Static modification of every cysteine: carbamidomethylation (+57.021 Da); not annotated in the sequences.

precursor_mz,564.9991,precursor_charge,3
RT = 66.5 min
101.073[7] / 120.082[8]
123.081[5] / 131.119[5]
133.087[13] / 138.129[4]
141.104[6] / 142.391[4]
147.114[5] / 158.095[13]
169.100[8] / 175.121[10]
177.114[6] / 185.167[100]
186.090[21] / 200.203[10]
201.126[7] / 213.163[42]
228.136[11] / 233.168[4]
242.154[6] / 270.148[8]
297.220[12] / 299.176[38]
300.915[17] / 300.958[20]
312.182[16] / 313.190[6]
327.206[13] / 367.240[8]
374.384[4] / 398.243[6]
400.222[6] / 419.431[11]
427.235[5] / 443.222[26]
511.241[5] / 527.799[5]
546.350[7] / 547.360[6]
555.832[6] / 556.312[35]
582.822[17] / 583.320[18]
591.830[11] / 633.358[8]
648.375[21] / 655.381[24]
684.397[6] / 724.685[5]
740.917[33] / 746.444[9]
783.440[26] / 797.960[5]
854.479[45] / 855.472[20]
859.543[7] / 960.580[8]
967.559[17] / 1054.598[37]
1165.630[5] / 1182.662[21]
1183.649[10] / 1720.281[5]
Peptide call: VLNALQSLAQVLMHR
Posterior probability: 0.99
Could also be: none close
Monoisotopic mass: 1691.9505 Da
Intensity explained: 72%
Cleavages seen: 13 of 14
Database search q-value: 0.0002
Protein match: RNA-binding protein KhpB (jag, A0AAW9K8E4)
Stretches of unproven order: V1-L2
Explained peaks: y1 = 175.121; y2 = 312.182; y3 = 443.222; y4 = 556.312; y5 = 655.381; y6 = 783.440; y7 = 854.479; y8 = 967.559; y9 = 1054.598; y9 2+ = 527.799; y10 = 1182.662; y10 2+ = 591.830; y11 2+ = 648.375; y13 2+ = 740.917; b2 = 213.163; b3 = 327.206; b4 = 398.243; y1-NH3 = 158.095; y4-NH3 2+ = 270.148; y10-NH3 = 1165.630; y10-H2O 2+ = 582.822; y10-NH3 2+ = 583.320; a2 = 185.167; int. NA = 186.090; int. SL = 201.126; int. LN = 228.136; int. LQ = 242.154; int. LNA = 299.176; int. ALQ = 313.190; int. ALQS = 400.222; int. NALQ = 427.235; imm(Q) = 101.073

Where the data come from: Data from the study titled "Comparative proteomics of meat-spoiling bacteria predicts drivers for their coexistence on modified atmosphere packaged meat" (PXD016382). Sample conditions: material: bacterial cells; medium: meat simulation medium; time: exponential growth phase. The peptides come from proteins digested with trypsin. The measurements used Q Exactive HF-X as the mass spectrometer and HCD for fragmentation.